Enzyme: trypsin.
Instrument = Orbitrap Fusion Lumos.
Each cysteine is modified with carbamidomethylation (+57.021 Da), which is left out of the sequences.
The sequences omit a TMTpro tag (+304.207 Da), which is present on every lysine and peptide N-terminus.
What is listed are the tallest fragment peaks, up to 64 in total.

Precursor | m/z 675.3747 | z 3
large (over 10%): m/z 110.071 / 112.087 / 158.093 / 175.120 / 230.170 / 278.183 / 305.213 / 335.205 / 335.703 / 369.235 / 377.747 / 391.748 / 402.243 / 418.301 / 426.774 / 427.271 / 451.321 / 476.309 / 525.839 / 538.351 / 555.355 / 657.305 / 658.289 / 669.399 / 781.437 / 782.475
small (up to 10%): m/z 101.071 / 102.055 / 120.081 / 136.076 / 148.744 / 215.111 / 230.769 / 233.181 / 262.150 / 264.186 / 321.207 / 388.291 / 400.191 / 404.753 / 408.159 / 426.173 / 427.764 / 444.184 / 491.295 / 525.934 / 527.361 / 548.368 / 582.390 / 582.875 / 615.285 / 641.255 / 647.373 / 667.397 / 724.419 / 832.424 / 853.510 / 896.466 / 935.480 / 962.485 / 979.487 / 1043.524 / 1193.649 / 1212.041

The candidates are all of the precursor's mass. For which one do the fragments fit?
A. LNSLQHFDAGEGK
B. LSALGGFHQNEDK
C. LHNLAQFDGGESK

C - LHNLAQFDGGESK. The b and y ions that match come to 2 for A, 2 for B and 17 for C.

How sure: 0.99
Peak labels:
451.321 y_1
538.351 y_2
667.397 y_3
724.419 y_4
781.437 y_5
896.466 y_6
1043.524 y_7
418.301 b_1
555.355 b_2
278.183 b_2(2+)
669.399 b_3
335.205 b_3(2+)
782.475 b_4
391.748 b_4(2+)
853.510 b_5
427.271 b_5(2+)
491.295 b_6(2+)
527.361 a_2
101.071 imm Q
102.055 imm E
110.071 imm H
120.081 imm F
305.213 intact tag